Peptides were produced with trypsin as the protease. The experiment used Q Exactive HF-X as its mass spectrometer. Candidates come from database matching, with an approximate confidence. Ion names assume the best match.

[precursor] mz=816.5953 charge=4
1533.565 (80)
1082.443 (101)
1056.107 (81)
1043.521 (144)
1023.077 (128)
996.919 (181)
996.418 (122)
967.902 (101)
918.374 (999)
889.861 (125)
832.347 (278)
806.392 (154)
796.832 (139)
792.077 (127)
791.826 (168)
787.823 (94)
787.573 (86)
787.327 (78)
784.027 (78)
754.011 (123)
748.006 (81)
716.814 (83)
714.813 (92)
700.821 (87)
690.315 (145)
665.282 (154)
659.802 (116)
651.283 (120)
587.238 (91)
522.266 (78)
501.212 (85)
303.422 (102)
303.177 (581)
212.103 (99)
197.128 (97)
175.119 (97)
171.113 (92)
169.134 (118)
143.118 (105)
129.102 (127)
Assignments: 175.119 y1, 303.177 y2, 690.315 y6, 1043.521 y9, 522.266 y9++, 716.814 y12++, 796.832 y13++, 832.347 y14++, 889.861 y15++, 918.374 y16++, 967.902 y17++, 996.418 y18++, 1082.443 y20++, 1023.077 y28+++, 197.128 b2, 665.282 b13++, 714.813 b14++, 787.823 y13-H2O++, 791.826 b16-H2O++, 169.134 a2, 212.103 int(PN), 996.919 y18++ 13C
Suggested sequence: VPNSDQKDTDGDGVGDAC(cam)DNC(cam)PQKSNADQR 90%
Chemical formula: C125H199N43O56S2
Calculated monoisotopic mass: 3262.3487 Da
Precursor mass error: +1.0 ppm
Intensity explained: 69%
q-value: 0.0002
Neutral mass: 3262.352 Da
Order not fixed by the main ion series: V1-P2, N3-D10, G11-D12, D19-C21, P22-K24, S25-D28